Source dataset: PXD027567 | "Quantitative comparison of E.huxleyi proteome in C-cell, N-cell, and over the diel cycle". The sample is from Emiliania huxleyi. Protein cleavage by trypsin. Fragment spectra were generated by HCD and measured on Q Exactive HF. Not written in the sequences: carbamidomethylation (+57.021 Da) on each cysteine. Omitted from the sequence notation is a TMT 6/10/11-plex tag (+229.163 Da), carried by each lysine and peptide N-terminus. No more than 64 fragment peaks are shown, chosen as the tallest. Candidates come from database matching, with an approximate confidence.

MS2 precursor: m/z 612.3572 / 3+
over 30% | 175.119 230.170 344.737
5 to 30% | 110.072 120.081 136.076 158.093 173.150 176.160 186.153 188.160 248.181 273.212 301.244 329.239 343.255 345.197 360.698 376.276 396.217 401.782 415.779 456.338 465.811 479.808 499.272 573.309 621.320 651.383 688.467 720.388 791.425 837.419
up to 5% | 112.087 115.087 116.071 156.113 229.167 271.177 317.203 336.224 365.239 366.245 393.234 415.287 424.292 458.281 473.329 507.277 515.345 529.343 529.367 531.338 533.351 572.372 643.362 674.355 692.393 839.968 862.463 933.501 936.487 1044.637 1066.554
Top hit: YGGNVAAAVDVGKR
Reliability: 99%
PTMs: only the fixed ones
Formula: C75[13C]8H137N21[15N]2O23
Calculated monoisotopic mass: 1834.0467 Da
Error: +1.7 ppm
Stretches of unproven order: V9-D10, V11-K13
Assigned peaks:
230.170 whole tag
344.737 y4++
175.119 y1+
621.320 b4+
136.076 Imm-Y
158.093 y1-NH3+
688.467 y4+
720.388 b5+
791.425 b6+
393.234 b1+
336.224 y4-NH3++
862.463 b7+
933.501 b8+
365.239 a1+
112.087 Imm-R-NH3
692.393 a5+
515.345 y2-NH3+
507.277 b3+
572.372 y3-NH3+
1044.637 y8+